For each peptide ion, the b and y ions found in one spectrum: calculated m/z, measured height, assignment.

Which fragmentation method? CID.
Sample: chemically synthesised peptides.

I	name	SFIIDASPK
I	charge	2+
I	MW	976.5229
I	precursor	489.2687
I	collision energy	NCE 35
- 831.425: 2 [b8+]
- 743.430: 100 [y7+]
- 734.372: 3 [b7+]
- 647.340: 6 [b6+]
- 630.346: 67 [y6+]
- 576.303: 4 [b5+]
- 517.262: 22 [y5+]
- 461.276: 18 [b4+]
- 445.753: 2 [y8++]
- 402.235: 6 [y4+]
- 372.219: 13 [y7++]
- 348.192: 27 [b3+]
- 331.198: 8 [y3+]
- 244.166: 3 [y2+]
- 235.108: 43 [b2+]

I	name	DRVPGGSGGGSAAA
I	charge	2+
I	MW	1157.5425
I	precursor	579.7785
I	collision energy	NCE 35
- 998.465: 8 [b12+]
- 927.428: 3 [b11+]
- 887.422: 3 [y12+]
- 840.396: 2 [b10+]
- 788.353: 24 [y11+]
- 783.374: 1 [b9+]
- 726.353: 2 [b8+]
- 669.331: 2 [b7+]
- 634.279: 1 [y9+]
- 535.255: 100 [b13++]
- 525.278: 2 [b5+]
- 522.265: 1 [y13++]
- 499.736: 19 [b12++]
- 468.257: 1 [b4+]
- 464.218: 2 [b11++]
- 371.204: 22 [b3+]
- 272.135: 4 [b2+]

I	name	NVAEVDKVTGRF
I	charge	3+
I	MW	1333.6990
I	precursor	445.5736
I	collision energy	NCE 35
- 610.835: 1 [y11++]
- 585.317: 1 [b11++]
- 561.301: 100 [y10++]
- 525.783: 3 [y9++]
- 480.257: 3 [y4+]
- 461.261: 2 [y8++]
- 428.232: 3 [b8++]
- 414.198: 2 [b4+]
- 411.727: 4 [y7++]
- 379.209: 2 [y3+]
- 214.119: 7 [b2+]

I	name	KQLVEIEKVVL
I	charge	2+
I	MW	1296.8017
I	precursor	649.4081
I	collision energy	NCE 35
- 1169.714: 8 [y10+]
- 1166.714: 1 [b10+]
- 1067.646: 12 [b9+]
- 1041.655: 7 [y9+]
- 968.578: 18 [b8+]
- 928.571: 6 [y8+]
- 840.483: 20 [b7+]
- 829.503: 8 [y7+]
- 711.440: 17 [b6+]
- 700.460: 5 [y6+]
- 598.356: 14 [b5+]
- 587.376: 6 [y5+]
- 585.361: 2 [y10++]
- 583.861: 100 [b10++]
- 534.327: 67 [b9++]
- 521.331: 2 [y9++]
- 484.792: 5 [b8++]
- 469.313: 17 [b4+]
- 458.334: 5 [y4+]
- 370.245: 4 [b3+]
- 356.224: 1 [b6++]
- 257.161: 2 [b2+]
- 231.170: 5 [y2+]

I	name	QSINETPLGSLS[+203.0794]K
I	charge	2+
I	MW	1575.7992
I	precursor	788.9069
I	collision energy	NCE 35
- 1448.748: 4 [y12+]
- 1430.701: 5 [b12+]
- 1361.716: 19 [y11+]
- 1248.632: 41 [y10+]
- 1140.589: 7 [b11+]
- 1134.589: 14 [y9+]
- 1027.505: 8 [b10+]
- 1005.546: 67 [y8+]
- 940.473: 7 [b9+]
- 904.499: 100 [y7+]
- 883.452: 9 [b8+]
- 807.446: 3 [y6+]
- 770.368: 9 [b7+]
- 724.878: 19 [y12++]
- 694.362: 34 [y5+]
- 681.362: 8 [y11++]
- 673.315: 34 [b6+]
- 637.340: 13 [y4+]
- 624.820: 3 [y10++]
- 572.267: 24 [b5+]
- 550.308: 4 [y3+]
- 443.225: 6 [b4+]
- 437.224: 12 [y2+]
- 329.182: 19 [b3+]

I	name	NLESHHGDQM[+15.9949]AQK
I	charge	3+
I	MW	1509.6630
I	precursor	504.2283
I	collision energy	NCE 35
- 793.351: 3 [y7+]
- 718.327: 1 [b6+]
- 698.817: 9 [y12++]
- 682.786: 7 [b12++]
- 642.275: 100 [y11++]
- 621.302: 3 [y5+]
- 618.757: 1 [b11++]
- 583.238: 1 [b10++]
- 577.754: 20 [y10++]
- 534.238: 4 [y9++]
- 493.244: 37 [y4+]
- 445.691: 4 [b8++]
- 359.667: 1 [b6++]
- 357.177: 2 [b3+]
- 228.134: 8 [b2+]

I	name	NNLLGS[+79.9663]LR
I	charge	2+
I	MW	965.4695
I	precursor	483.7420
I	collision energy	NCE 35
- 792.365: 3 [b7+]
- 738.391: 23 [y6+]
- 679.281: 1 [b6+]
- 625.307: 62 [y5+]
- 512.223: 47 [y4+]
- 455.261: 100 [b4+]
- 426.721: 18 [y7++]
- 369.699: 3 [y6++]
- 342.177: 61 [b3+]
- 313.157: 1 [y5++]
- 288.203: 7 [y2+]
- 229.093: 26 [b2+]
- 175.119: 6 [y1+]

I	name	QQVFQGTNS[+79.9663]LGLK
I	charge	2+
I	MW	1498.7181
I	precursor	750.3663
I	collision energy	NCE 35
- 1371.667: 2 [y12+]
- 1353.620: 13 [b12+]
- 1243.608: 16 [y11+]
- 1240.536: 1 [b11+]
- 1144.540: 34 [y10+]
- 997.471: 8 [y9+]
- 903.432: 8 [b8+]
- 869.413: 100 [y8+]
- 812.391: 13 [y7+]
- 711.344: 33 [y6+]
- 688.341: 20 [b6+]
- 686.337: 29 [y12++]
- 631.320: 21 [b5+]
- 622.308: 24 [y11++]
- 597.301: 18 [y5+]
- 572.774: 37 [y10++]
- 503.261: 14 [b4+]
- 499.239: 10 [y9++]
- 435.210: 3 [y8++]
- 430.302: 10 [y4+]
- 406.699: 4 [y7++]
- 356.193: 7 [b3+]
- 317.218: 17 [y3+]
- 260.197: 3 [y2+]
- 257.124: 2 [b2+]

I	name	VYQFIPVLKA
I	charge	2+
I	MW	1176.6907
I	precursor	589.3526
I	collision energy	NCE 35
- 1088.650: 1 [b9+]
- 1078.630: 1 [y9+]
- 960.555: 24 [b8+]
- 915.566: 30 [y8+]
- 847.471: 6 [b7+]
- 787.508: 31 [y7+]
- 748.403: 1 [b6+]
- 651.350: 43 [b5+]
- 640.439: 13 [y6+]
- 544.829: 100 [b9++]
- 539.818: 27 [y9++]
- 538.266: 18 [b4+]
- 527.355: 48 [y5+]
- 458.287: 28 [y8++]
- 430.302: 2 [y4+]
- 391.198: 14 [b3+]
- 331.234: 4 [y3+]
- 264.181: 2 [y5++]
- 263.139: 9 [b2+]
- 218.150: 7 [y2+]